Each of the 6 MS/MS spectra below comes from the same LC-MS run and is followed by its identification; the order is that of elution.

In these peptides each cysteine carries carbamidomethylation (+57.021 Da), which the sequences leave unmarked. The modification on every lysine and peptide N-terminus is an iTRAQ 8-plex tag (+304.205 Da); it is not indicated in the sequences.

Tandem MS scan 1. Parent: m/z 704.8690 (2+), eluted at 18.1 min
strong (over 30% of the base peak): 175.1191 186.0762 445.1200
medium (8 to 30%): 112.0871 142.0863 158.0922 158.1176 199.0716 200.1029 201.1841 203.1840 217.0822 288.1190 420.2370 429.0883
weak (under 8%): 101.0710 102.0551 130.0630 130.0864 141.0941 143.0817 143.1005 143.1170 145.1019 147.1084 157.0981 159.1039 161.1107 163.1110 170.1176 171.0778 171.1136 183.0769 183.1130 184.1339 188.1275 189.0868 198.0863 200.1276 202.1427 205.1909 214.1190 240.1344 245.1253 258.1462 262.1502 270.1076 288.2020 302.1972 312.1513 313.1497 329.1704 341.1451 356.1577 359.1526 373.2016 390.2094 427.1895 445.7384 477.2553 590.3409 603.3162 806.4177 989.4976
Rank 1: DGLSEAAAQSR (0.99)
Modified residues: only the fixed ones
Share of listed intensity explained: 24%
Measured neutral mass: 1407.723 Da
Matched peaks:
175.1191 → y1
262.1502 → y2
390.2094 → y3
603.3162 → y6
989.4976 → y10
420.2370 → b1
477.2553 → b2
590.3409 → b3
806.4177 → b5
158.0922 → y1-NH3
245.1253 → y2-NH3
101.0710 → Q immonium
102.0551 → E immonium
112.0871 → R-NH3 immonium

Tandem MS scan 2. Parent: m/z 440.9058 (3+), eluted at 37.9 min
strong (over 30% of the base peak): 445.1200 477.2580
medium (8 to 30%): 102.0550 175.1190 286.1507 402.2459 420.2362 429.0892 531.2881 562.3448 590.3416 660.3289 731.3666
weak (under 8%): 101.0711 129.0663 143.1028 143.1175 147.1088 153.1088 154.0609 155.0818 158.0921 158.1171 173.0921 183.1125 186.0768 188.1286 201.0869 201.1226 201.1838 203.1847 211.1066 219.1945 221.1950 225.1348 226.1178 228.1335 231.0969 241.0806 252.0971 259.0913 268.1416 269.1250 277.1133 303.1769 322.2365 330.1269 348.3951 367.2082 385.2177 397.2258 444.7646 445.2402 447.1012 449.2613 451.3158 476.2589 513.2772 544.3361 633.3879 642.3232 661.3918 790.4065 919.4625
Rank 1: DGLAEEVQR (0.99)
Modified residues: only the fixed ones
Share of listed intensity explained: 54%
Measured neutral mass: 1319.696 Da
Matched peaks:
175.1190 → y1
303.1769 → y2
402.2459 → y3
531.2881 → y4
660.3289 → y5
731.3666 → y6
420.2362 → b1
477.2580 → b2
590.3416 → b3
661.3918 → b4
919.4625 → b6
158.0921 → y1-NH3
286.1507 → y2-NH3
385.2177 → y3-NH3
513.2772 → y4-H2O
642.3232 → y5-H2O
449.2613 → a2
562.3448 → a3
633.3879 → a4
173.0921 → int AE-CO
201.0869 → int AE
228.1335 → int VQ
231.0969 → int EE-CO
241.0806 → int EE-H2O
259.0913 → int EE
330.1269 → int AEE
101.0711 → Q immonium
102.0550 → E immonium

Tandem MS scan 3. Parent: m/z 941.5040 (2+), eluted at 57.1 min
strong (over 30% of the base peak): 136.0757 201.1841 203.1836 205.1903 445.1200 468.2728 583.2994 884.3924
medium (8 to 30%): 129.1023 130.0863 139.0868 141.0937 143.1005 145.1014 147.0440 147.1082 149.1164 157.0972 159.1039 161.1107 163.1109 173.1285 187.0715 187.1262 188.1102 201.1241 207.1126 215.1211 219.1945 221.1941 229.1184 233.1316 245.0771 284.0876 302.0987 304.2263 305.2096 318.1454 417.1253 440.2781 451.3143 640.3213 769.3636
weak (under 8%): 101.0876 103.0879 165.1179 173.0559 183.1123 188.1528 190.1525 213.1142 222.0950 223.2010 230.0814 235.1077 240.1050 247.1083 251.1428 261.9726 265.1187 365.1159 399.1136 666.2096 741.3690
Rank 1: YDGEDLAYTVK (0.99)
Modified residues: only the fixed ones
Share of listed intensity explained: 29%
Measured neutral mass: 1880.993 Da
Matched peaks:
451.3143 → y1
468.2728 → b1
583.2994 → b2
640.3213 → b3
769.3636 → b4
884.3924 → b5
440.2781 → a1
741.3690 → a4
284.0876 → int DGE-H2O
302.0987 → int DGE
417.1253 → int DGED
136.0757 → Y immonium
305.2096 → cleaved tag

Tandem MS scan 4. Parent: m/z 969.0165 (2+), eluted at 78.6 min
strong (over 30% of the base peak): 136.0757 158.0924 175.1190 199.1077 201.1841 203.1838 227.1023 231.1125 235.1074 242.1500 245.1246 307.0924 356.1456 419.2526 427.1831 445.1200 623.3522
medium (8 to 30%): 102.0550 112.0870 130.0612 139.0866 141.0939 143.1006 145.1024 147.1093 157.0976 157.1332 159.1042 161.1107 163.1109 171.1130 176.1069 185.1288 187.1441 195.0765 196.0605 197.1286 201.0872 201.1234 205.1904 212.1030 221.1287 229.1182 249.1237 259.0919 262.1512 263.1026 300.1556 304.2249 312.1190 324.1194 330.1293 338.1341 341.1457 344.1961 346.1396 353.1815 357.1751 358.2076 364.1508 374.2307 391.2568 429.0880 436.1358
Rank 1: NPEEAIGALDFTLSR (0.90)
Modified residues: only the fixed ones
Share of listed intensity explained: 39%
Measured neutral mass: 1936.018 Da
Matched peaks:
175.1190 → y1
262.1512 → y2
623.3522 → y5
419.2526 → b1
158.0924 → y1-NH3
245.1246 → y2-NH3
358.2076 → y3-NH3
391.2568 → a1
242.1500 → int AIG
300.1556 → int ALD
312.1190 → int EEA-H2O
330.1293 → int EEA
338.1341 → int PEE-H2O
346.1396 → int DFT-H2O
356.1456 → int PEE
357.1751 → int GALD
364.1508 → int DFT
427.1831 → int PEEA
102.0550 → E immonium
112.0870 → R-NH3 immonium

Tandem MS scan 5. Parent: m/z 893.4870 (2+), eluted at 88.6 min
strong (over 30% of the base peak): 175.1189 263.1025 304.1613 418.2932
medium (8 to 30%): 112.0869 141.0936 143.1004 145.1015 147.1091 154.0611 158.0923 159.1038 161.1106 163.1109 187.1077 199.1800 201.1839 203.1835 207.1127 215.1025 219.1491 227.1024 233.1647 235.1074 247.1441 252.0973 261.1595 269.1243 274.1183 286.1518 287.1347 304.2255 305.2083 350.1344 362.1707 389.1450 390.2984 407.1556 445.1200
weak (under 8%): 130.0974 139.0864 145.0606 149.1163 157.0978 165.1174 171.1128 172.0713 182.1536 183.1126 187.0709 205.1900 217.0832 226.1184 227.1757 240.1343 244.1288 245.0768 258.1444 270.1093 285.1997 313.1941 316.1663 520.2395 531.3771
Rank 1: LLGSFDVFIADER (0.90)
Modified residues: only the fixed ones
Share of listed intensity explained: 42%
Measured neutral mass: 1784.959 Da
Matched peaks:
175.1189 → y1
304.1613 → y2
418.2932 → b1
531.3771 → b2
158.0923 → y1-NH3
286.1518 → y2-H2O
287.1347 → y2-NH3
390.2984 → a1
240.1343 → int LGS-H2O
258.1444 → int LGS
350.1344 → int SFD
362.1707 → int FDV
407.1556 → int GSFD
112.0869 → R-NH3 immonium
305.2083 → cleaved tag

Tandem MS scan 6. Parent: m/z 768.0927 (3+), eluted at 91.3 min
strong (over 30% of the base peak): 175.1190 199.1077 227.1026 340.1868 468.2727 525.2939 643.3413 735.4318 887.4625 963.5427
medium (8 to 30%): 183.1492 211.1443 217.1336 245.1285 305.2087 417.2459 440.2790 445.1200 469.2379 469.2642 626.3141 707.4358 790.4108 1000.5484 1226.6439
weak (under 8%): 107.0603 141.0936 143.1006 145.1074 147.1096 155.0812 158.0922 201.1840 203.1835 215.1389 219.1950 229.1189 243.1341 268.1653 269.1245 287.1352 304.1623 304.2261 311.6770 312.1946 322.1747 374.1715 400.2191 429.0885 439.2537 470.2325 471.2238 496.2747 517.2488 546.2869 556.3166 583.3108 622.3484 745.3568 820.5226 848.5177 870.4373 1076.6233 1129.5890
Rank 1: YGPLLDLPELPFPELER (0.99)
Modified residues: only the fixed ones
Share of listed intensity explained: 86%
Measured neutral mass: 2301.256 Da
Matched peaks:
175.1190 → y1
304.1623 → y2
417.2459 → y3
546.2869 → y4
643.3413 → y5
322.1747 → y5++
790.4108 → y6
887.4625 → y7
1000.5484 → y8
1129.5890 → y9
1226.6439 → y10
468.2727 → b1
525.2939 → b2
622.3484 → b3
735.4318 → b4
848.5177 → b5
963.5427 → b6
1076.6233 → b7
158.0922 → y1-NH3
287.1352 → y2-NH3
400.2191 → y3-NH3
626.3141 → y5-NH3
870.4373 → y7-NH3
440.2790 → a1
707.4358 → a4
820.5226 → a5
155.0812 → int GP
183.1492 → int PL-CO
199.1077 → int PE-CO
211.1443 → int PL
215.1389 → int EL-CO
217.1336 → int PF-CO
227.1026 → int PE
229.1189 → int LD
243.1341 → int EL
245.1285 → int PF
268.1653 → int GPL
340.1868 → int LPE
374.1715 → int FPE
439.2537 → int PLLD
471.2238 → int PFPE
305.2087 → cleaved tag

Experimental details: The biological material was derived from Rattus rattus. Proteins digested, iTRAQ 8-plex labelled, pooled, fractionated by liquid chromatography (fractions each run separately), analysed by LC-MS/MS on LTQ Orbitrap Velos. Recorded for this sample: material: INS-1E insulinoma cells; strain: INS-1E. The digestion used trypsin. Acquired on LTQ Orbitrap Velos with HCD.